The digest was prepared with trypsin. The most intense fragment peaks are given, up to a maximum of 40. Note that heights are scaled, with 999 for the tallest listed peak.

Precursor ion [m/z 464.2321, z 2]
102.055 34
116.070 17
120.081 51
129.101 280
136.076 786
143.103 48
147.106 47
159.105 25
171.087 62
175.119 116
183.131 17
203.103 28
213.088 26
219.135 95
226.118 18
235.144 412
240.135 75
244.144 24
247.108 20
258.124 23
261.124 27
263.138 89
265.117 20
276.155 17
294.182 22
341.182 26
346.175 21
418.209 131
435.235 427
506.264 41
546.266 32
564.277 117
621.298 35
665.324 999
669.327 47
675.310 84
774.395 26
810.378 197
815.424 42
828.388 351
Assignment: VYTEPYR
Reliability: firm
PTMs: none | Chemical formula: C43H62N10O13 | Calculated monoisotopic mass: 926.4498 Da | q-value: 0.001
Assignments:
  175.119 y1+
  435.235 y3+
  564.277 y4+
  665.324 y5+
  828.388 y6+
  263.138 b2+
  418.209 y3-NH3+
  546.266 y4-H2O+
  810.378 y6-H2O+
  346.175 b3-H2O+
  235.144 a2+
  247.108 internal YT-H2O
  261.124 internal PY
  265.117 internal YT
  102.055 immonium E
  136.076 immonium Y